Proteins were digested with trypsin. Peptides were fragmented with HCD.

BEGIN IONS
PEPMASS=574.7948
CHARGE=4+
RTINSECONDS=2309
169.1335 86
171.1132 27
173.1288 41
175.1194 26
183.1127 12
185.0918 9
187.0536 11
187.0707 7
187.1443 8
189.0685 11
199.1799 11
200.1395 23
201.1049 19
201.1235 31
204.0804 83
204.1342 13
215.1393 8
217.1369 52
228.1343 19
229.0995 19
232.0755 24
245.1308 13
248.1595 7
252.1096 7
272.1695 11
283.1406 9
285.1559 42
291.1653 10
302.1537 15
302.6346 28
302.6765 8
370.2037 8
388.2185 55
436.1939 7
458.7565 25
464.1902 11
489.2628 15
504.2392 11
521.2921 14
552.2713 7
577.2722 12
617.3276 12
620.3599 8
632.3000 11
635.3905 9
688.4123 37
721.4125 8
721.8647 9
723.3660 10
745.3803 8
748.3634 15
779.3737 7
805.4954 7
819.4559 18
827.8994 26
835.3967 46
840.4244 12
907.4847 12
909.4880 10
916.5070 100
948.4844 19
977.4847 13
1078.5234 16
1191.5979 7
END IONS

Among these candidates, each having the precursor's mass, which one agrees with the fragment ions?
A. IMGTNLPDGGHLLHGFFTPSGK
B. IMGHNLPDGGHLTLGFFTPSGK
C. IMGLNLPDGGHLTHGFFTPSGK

Answer C: IMGLNLPDGGHLTHGFFTPSGK. Matched b and y ion counts: 8 for A, 7 for B and 14 for C.

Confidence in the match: 99%
Peak assignments:
m/z 204.1342: y2
m/z 291.1653: y3
m/z 388.2185: y4
m/z 489.2628: y5
m/z 840.4244: y8
m/z 977.4847: y9
m/z 1078.5234: y10
m/z 1191.5979: y11
m/z 721.8647: y14^2+
m/z 779.3737: y15^2+
m/z 827.8994: y16^2+
m/z 552.2713: y16^3+
m/z 245.1308: b2
m/z 302.1537: b3
m/z 370.2037: y4-18
m/z 721.4125: b7-18
m/z 748.3634: b15-18^2+
m/z 217.1369: a2
m/z 252.1096: int(GGH)
m/z 285.1559: int(GLN)
m/z 464.1902: int(PDGGH)
m/z 577.2722: int(PDGGHL)
Probably co-isolated: SLISMLDVDR (2+), giving y1 175.1194, b2 201.1235, y4 504.2392, y5 617.3276, y7 835.3967, y8 948.4844